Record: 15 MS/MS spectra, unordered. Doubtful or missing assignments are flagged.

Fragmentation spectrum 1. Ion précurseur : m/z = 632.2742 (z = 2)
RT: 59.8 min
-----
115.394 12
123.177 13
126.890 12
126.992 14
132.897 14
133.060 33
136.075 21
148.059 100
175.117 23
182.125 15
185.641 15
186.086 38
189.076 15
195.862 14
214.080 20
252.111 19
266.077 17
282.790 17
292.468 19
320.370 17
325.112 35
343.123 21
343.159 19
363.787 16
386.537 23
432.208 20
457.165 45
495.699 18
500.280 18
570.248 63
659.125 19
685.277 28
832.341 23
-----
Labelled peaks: 148.059 y1 +E, 432.208 y5, 343.123 b3 +[Formyl]-EGQ, 457.165 b4 +N, 570.248 b5 +L, 685.277 b6 +D, 832.341 b7 +F, 325.112 b3-H2O, 186.086 int GQ, 343.159 int NLD
Possible sequences:
1. [Formyl]-EGQNLDFVGGAE	0.90
Monoisotopic mass: 1262.5415 Da
Error: -6.1 ppm
Residues whose order the peaks leave open: E1-Q3, V8-A11

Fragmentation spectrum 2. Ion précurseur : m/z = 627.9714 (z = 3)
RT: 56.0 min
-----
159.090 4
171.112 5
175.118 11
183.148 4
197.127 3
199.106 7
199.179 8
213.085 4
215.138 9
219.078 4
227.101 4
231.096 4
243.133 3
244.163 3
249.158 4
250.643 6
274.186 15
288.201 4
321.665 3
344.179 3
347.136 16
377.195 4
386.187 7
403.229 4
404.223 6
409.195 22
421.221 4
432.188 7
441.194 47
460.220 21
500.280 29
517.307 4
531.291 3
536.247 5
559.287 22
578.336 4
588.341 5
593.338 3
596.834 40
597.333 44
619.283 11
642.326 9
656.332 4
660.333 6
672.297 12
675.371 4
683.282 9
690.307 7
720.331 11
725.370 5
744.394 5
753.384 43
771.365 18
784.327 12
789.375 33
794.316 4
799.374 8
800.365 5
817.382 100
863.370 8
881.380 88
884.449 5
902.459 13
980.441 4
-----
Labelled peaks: 175.118 y1 +R, 274.186 y2 +V, 683.282 y5 +M[Dioxidation]DM, 784.327 y6 +T, 881.380 y7 +P, 441.194 y7^2+, 980.441 y8 +V, 219.078 b2 +M[Oxidation]A, 347.136 b3 +Q, 460.220 b4 +L, 559.287 b5 +V, 660.333 b6 +T, 789.375 b7 +E, 902.459 b8 +L, 863.370 y7-H2O, 432.188 y7-H2O^2+, 642.326 b6-H2O, 771.365 b7-H2O, 884.449 b8-H2O, 531.291 a5, 171.112 int PT-CO, 197.127 int VP, 199.106 int PT, 213.085 int TE-H2O, 215.138 int EL-CO, 231.096 int TE, 243.133 int EL, 344.179 int TEL
Possible sequences:
1. M[Oxidation]AQLVTELVPTM[Dioxidation]DMVR	0.45
2. M[Oxidation]AQLVTELVPTMDM[Dioxidation]VR	0.45
The peaks do not settle the modification site.

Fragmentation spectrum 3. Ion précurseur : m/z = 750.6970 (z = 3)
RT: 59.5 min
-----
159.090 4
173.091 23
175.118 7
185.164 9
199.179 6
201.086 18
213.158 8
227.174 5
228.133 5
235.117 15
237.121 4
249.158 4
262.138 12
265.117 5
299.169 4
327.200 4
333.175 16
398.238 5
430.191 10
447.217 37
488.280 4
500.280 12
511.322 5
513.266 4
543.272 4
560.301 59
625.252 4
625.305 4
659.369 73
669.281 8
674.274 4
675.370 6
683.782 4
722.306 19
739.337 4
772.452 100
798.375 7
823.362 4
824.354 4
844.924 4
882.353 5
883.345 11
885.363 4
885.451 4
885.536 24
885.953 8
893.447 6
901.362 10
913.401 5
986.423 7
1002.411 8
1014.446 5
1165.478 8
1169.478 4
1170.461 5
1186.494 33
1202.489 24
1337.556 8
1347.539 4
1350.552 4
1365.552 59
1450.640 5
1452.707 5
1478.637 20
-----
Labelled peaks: none
Possible sequences: unassigned

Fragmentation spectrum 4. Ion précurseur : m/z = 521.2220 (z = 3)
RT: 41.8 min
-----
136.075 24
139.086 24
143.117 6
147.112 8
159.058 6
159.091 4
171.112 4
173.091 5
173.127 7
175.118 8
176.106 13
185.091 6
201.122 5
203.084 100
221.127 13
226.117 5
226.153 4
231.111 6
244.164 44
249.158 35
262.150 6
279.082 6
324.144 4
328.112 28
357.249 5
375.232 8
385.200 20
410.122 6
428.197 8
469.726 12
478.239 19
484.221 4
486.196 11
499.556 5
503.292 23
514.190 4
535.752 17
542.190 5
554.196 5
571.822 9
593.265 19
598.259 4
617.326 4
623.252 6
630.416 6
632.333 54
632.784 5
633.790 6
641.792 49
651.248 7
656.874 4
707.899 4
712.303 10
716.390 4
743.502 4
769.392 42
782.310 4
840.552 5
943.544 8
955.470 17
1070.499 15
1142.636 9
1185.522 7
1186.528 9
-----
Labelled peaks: 175.118 y1 +R, 262.150 y2 +S, 375.232 y3 +L, 503.292 y4 +Q, 632.333 y5 +E, 769.392 y6 +H, 385.200 y6^2+, 955.470 y7 +W, 478.239 y7^2+, 1070.499 y8 +D, 535.752 y8^2+, 1185.522 y9 +D, 593.265 y9^2+, 641.792 y10^2+ +P, 428.197 y10^3+, 279.082 b2 +M[Oxidation]M, 469.726 y7-NH3^2+, 632.784 y10-H2O^2+, 542.190 b5-CH4SO, 499.556 precursor-CH4SO^3+, 328.112 int PDD, 514.190 int PDDW, 554.196 int DDWH, 651.248 int PDDWH, 159.091 imm(W), 1186.528 y9 13C
Possible sequences:
1. M[Oxidation]MPDDWHEQLSR isolated at M+1	0.60
2. MM[Oxidation]PDDWHEQLSR isolated at M+1	0.40
The peaks do not settle the modification site.

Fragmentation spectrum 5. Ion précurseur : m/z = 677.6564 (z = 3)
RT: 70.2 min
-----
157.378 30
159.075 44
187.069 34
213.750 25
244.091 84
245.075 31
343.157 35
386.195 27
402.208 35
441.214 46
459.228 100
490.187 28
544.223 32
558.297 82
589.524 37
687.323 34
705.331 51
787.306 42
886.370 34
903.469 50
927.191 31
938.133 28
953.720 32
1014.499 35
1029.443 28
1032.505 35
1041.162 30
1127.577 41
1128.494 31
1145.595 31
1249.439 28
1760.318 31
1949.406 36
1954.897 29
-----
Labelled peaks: 402.208 y4, 459.228 y5 +G, 558.297 y6 +V, 705.331 y7 +M[Oxidation], 903.469 y9 +VV, 1032.505 y10 +E, 1145.595 y11 +L, 187.069 b2 +DA, 244.091 b3 +G, 343.157 b4 +V, 787.306 b8, 886.370 b9 +V, 1128.494 b11 +LE, 441.214 y5-H2O, 687.323 y7-H2O, 1014.499 y10-H2O, 1127.577 y11-H2O, 159.075 a2, 245.075 int DE
Possible sequences:
1. DAGVEADEVLEVVM[Oxidation]VGGST[Dehydrated]R	0.50
2. DAGVEADEVLEVVM[Oxidation]VGGS[Dehydrated]TR	0.40
The peaks do not settle the modification site.

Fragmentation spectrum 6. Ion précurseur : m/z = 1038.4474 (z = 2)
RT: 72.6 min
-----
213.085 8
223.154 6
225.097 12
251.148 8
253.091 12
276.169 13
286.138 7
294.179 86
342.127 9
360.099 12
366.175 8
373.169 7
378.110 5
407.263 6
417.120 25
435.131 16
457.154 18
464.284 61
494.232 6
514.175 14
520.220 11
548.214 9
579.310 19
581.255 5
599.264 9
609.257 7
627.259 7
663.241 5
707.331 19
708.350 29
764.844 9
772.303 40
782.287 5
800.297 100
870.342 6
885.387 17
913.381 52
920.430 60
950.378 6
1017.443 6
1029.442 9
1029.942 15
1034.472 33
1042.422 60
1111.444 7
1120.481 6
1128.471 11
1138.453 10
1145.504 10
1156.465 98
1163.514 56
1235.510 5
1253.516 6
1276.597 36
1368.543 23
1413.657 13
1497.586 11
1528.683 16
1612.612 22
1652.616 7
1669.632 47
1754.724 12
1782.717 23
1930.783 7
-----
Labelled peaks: 294.179 y2 +FK, 407.263 y3 +I, 464.284 y4 +G, 579.310 y5 +D, 708.350 y6 +E, 920.430 y8 +PD, 1034.472 y9 +N, 1163.514 y10 +E, 1276.597 y11 +I, 1413.657 y12 +H, 707.331 y12^2+, 1528.683 y13 +D, 764.844 y13^2+, 378.110 b3 +C[Pyro-carbamidomethyl]FS, 435.131 b4 +G, 548.214 b5 +I, 663.241 b6 +D, 800.297 b7 +H, 913.381 b8 +I, 1042.422 b9 +E, 1156.465 b10 +N, 1253.516 b11 +P, 627.259 b11^2+, 1368.543 b12 +D, 1497.586 b13 +E, 1612.612 b14 +D, 1669.632 b15 +G, 1782.717 b16 +I, 276.169 y2-H2O, 1017.443 y9-NH3, 1145.504 y10-H2O, 360.099 b3-H2O, 417.120 b4-H2O, 782.287 b7-H2O, 1138.453 b10-H2O, 1235.510 b11-H2O, 1652.616 b15-NH3, 520.220 a5, 772.303 a7, 885.387 a8, 1128.471 a10, 1754.724 a16, 1029.442 precursor-H2O^2+, 1029.942 precursor-NH3^2+, 213.085 int PD, 223.154 int HI-CO, 225.097 int DH-CO, 251.148 int HI, 253.091 int DH, 286.138 int GID, 342.127 int PDE, 366.175 int IDH, 373.169 int SGID, 457.154 int PDED, 494.232 int HIEN, 514.175 int PDEDG
Possible sequences:
1. C[Pyro-carbamidomethyl]FSGIDHIENPDEDGIFK	0.70

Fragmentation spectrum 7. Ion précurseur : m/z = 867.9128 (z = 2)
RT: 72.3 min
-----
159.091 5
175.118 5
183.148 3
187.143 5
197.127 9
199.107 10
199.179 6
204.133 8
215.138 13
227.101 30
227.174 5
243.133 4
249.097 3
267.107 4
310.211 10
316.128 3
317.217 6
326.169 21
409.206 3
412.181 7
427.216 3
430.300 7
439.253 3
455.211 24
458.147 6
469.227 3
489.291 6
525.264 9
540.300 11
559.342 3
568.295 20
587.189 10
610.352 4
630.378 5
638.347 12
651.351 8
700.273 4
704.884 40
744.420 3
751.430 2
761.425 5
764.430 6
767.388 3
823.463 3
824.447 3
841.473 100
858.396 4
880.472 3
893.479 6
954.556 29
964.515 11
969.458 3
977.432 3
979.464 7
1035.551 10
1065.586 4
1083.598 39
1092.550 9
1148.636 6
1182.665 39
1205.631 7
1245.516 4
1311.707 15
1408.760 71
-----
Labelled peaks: 175.118 y1 +R, 651.351 y5, 764.430 y6 +L, 893.479 y7 +E, 964.515 y8 +A, 1035.551 y9 +A, 1148.636 y10 +L, 458.147 b3 +C[Carbamidomethyl]Q[Ammonia-loss]W, 587.189 b4 +E, 700.273 b5 +L, 159.091 imm(W)
Possible sequences:
1. C[Carbamidomethyl]Q[Ammonia-loss]WELAAELPEIHR	0.40

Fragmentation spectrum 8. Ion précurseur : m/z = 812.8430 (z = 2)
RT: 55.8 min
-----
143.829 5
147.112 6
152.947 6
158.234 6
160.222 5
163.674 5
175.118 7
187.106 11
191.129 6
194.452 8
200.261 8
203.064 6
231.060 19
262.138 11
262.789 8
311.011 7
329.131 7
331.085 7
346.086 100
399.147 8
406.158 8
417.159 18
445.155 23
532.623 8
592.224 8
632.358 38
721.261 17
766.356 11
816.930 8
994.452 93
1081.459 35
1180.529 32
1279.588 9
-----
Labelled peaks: 262.138 y2 +KD, 766.356 y6, 1081.459 y9 +DAE, 1180.529 y10 +V, 1279.588 y11 +V, 231.060 b2 +DD, 346.086 b3 +D, 445.155 b4 +V, 203.064 a2, 417.159 a4, 406.158 int EFE
Possible sequences:
1. DDDVVDAEFEEVKD	0.90
Monoisotopic mass: 1623.6788 Da
Error: -4.5 ppm
Cleavage: one end was not made by the enzyme
Residues whose order the peaks leave open: D6-E8, F9-V12, K13-D14

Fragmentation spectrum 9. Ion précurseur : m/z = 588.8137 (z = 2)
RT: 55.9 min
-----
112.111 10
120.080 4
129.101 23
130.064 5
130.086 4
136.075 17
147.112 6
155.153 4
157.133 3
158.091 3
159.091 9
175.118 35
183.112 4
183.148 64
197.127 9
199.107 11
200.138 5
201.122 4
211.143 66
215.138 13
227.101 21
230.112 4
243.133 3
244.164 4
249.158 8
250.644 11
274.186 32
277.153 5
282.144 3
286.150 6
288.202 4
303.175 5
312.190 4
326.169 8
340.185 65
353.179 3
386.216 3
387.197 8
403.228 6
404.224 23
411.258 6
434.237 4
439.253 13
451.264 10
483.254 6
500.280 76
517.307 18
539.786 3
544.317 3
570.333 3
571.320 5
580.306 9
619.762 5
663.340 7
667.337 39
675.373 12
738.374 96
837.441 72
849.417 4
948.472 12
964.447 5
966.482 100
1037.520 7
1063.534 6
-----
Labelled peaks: 175.118 y1 +R, 288.202 y2 +L, 451.264 y3 +Y, 580.306 y4 +E, 667.337 y5 +S, 738.374 y6 +A, 837.441 y7 +V, 966.482 y8 +E, 1037.520 y9 +A, 211.143 b2 +[Delta:H(2)C(2)]-LA, 340.185 b3 +E, 439.253 b4 +V, 158.091 y1-NH3, 434.237 y3-NH3, 948.472 y8-H2O, 112.111 a1, 183.148 a2, 312.190 a3, 411.258 a4, 249.158 int YL-CO, 277.153 int YL, 136.075 imm(Y)
Possible sequences:
1. [Delta:H(2)C(2)]-LAEVASEYLR	0.85
Monoisotopic mass: 1175.6186 Da
Error: -4.9 ppm
Residues whose order the peaks leave open: none

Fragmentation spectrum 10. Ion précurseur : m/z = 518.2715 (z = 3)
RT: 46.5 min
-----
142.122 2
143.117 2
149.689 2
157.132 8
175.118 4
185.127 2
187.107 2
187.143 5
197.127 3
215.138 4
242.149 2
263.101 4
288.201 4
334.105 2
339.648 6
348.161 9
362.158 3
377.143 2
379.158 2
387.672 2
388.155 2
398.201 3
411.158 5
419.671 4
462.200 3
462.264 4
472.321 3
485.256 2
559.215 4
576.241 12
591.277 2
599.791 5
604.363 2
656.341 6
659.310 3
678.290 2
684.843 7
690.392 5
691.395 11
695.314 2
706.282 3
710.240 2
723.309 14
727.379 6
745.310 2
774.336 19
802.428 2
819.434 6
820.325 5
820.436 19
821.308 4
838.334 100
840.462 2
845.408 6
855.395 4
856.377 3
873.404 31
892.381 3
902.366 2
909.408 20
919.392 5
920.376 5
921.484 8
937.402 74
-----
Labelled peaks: 175.118 y1 +R, 288.201 y2 +I, 462.264 y4 +SS, 656.341 y5 +H[Carbamidomethyl], 727.379 y6 +A, 840.462 y7 +L, 485.256 y8^2+ +E, 599.791 y10^2+ +ND, 684.843 y12^2+ +GL, 185.127 b2 +AL, 242.149 b3 +G, 591.277 y10-NH3^2+, 157.132 a2
Possible sequences:
1. ALGLNDELAH[Carbamidomethyl]SSIR	0.40

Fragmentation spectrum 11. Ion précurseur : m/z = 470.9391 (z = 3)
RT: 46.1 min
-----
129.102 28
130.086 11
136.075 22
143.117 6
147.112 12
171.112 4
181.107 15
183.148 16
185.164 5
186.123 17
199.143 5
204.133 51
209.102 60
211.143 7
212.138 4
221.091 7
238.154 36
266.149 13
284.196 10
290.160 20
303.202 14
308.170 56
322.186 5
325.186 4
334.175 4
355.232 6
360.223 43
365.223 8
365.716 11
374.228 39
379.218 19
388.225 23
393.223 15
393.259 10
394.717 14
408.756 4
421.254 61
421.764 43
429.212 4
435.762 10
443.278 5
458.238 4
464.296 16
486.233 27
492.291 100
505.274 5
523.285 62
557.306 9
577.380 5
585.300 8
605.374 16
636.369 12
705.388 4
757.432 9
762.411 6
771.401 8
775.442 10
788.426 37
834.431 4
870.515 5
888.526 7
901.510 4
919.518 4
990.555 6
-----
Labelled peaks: 147.112 y1 +K, 204.133 y2 +G, 303.202 y3 +V, 360.223 y4 +G, 523.285 y5 +Y, 636.369 y6 +I, 705.388 y7 +S[Dehydrated], 919.518 y9 +LT, 990.555 y10 +A, 209.102 b2 +HA, 308.170 b3 +V, 421.254 b4 +I, 492.291 b5 +A, 605.374 b6 +L, 775.442 b8 +TS[Dehydrated], 388.225 b8^2+, 888.526 b9 +I, 129.102 y1-H2O, 130.086 y1-NH3, 186.123 y2-H2O, 788.426 y8-H2O, 394.717 y8-H2O^2+, 901.510 y9-H2O, 290.160 b3-H2O, 757.432 b8-H2O, 379.218 b8-H2O^2+, 870.515 b9-H2O, 435.762 b9-H2O^2+, 181.107 a2, 393.259 a4, 464.296 a5, 577.380 a6, 143.117 int AV-CO, 171.112 int AV, 221.091 int YG, 284.196 int AVI, 334.175 int IYG, 355.232 int AVIA, 136.075 imm(Y)
Possible sequences:
1. HAVIALTS[Dehydrated]IYGVGK	0.60
2. HAVIALT[Dehydrated]SIYGVGK	0.30
The peaks do not settle the modification site.

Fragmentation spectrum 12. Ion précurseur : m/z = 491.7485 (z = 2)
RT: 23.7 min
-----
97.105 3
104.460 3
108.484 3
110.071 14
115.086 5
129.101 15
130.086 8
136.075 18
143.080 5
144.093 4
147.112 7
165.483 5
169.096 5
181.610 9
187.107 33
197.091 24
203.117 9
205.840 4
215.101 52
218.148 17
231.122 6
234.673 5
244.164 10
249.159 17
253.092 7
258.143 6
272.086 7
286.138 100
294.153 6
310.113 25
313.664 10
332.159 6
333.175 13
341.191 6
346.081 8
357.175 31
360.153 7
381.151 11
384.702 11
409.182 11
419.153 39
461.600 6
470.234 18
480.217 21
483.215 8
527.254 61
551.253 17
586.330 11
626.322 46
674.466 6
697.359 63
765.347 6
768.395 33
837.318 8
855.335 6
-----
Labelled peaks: 147.112 y1 +K, 218.148 y2 +A, 333.175 y3 +D, 470.234 y4 +H, 527.254 y5 +G, 626.322 y6 +V, 313.664 y6^2+, 697.359 y7 +A, 768.395 y8 +A, 384.702 y8^2+, 215.101 b2 +[Formyl]-SV, 286.138 b3 +A, 357.175 b4 +A, 765.347 b8, 129.101 y1-H2O, 130.086 y1-NH3, 197.091 b2-H2O, 187.107 a2, 258.143 a3, 115.086 int AA-CO, 143.080 int AA, 253.092 int HD, 294.153 int VGH, 310.113 int GHD, 381.151 int GHDA, 409.182 int VGHD, 110.071 imm(H)
Possible sequences:
1. [Formyl]-SVAAVGHDAK	0.80
2. S[Formyl]VAAVGHDAK	0.10
The peaks do not settle the modification site.

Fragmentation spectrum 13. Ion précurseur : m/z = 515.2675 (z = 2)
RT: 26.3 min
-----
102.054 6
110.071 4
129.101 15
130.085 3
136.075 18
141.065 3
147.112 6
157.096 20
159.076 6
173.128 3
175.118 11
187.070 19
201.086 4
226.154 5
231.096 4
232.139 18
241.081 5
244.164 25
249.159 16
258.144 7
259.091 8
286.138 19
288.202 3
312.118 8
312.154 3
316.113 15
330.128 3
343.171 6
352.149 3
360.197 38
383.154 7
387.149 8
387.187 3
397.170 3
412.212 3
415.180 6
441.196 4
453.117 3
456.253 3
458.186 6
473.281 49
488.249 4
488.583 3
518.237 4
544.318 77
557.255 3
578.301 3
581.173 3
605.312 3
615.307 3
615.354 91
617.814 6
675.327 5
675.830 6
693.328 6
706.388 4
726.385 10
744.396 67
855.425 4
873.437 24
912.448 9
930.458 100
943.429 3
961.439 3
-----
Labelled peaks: 175.118 y1 +R, 232.139 y2 +G, 360.197 y3 +Q, 473.281 y4 +I, 544.318 y5 +A, 615.354 y6 +A, 744.396 y7 +E, 873.437 y8 +E, 930.458 y9 +G, 157.096 b2 +VG, 286.138 b3 +E, 415.180 b4 +E, 557.255 b6 +AA, 343.171 y3-NH3, 456.253 y4-NH3, 726.385 y7-H2O, 912.448 y9-H2O, 397.170 b4-H2O, 129.101 a2, 258.144 a3, 387.187 a4, 159.076 int GE-CO, 187.070 int GE, 201.086 int EA, 231.096 int EE-CO, 241.081 int EE-H2O, 259.091 int EE, 312.118 int EEA-H2O, 316.113 int GEE, 330.128 int EEA, 387.149 int GEEA, 102.054 imm(E)
Possible sequences:
1. VGEEAAIQGR	0.99
Monoisotopic mass: 1028.5251 Da
Error: -4.5 ppm
Cleavage: one end was not made by the enzyme
Residues whose order the peaks leave open: none

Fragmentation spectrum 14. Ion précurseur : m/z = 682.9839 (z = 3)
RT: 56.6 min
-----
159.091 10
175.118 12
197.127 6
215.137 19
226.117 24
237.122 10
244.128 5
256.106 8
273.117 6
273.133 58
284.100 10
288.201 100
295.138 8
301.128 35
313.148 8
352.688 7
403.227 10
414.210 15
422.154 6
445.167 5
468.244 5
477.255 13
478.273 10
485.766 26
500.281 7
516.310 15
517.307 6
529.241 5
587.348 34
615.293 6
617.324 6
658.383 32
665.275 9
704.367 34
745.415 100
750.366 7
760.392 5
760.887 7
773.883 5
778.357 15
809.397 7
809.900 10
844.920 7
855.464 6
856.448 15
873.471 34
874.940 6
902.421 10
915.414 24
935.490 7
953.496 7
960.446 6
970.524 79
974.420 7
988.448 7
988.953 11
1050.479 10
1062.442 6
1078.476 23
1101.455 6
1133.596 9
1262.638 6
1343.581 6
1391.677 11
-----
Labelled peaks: 175.118 y1 +R, 478.273 y4 +FGV, 704.367 y6 +PE, 352.688 y6^2+, 773.883 y12^2+, 809.397 y13^2+ +A, 844.920 y14^2+ +A, 902.421 y15^2+ +D, 988.448 y17^2+ +GD, 1101.455 b10, 1343.581 b12 +LE, 159.091 imm(W), 809.900 y13^2+ 13C, 988.953 y17^2+ 13C
Possible sequences:
1. AGDDAARPEW[Dioxidation]LEPEFGVR	0.35

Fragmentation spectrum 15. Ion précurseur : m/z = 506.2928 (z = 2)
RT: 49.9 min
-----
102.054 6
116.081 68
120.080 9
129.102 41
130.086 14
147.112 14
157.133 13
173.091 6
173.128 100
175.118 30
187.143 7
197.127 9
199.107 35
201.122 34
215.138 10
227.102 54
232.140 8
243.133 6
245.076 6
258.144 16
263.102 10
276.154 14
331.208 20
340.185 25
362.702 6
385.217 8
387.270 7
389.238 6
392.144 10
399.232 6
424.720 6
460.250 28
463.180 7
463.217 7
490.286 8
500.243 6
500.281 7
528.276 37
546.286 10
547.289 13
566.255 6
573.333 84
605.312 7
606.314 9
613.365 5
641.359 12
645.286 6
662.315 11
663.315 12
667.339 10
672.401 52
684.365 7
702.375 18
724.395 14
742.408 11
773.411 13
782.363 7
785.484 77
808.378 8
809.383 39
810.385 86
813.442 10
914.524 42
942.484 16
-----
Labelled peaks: 175.118 y1 +R, 387.270 y3 +VL, 573.333 y5 +GE, 672.401 y6 +V, 785.484 y7 +L, 914.524 y8 +E, 227.102 b2 +PE, 340.185 b3 +L, 199.107 a2, 102.054 imm(E)
Possible sequences:
1. PELVGEVLR	0.99
Monoisotopic mass: 1010.5760 Da
Error: -4.9 ppm
Cleavage: one end was not made by the enzyme
Residues whose order the peaks leave open: G5-E6, V7-L8

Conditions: Digestion: trypsin. Spectra were acquired by HCD fragmentation; the instrument was Orbitrap Fusion Lumos.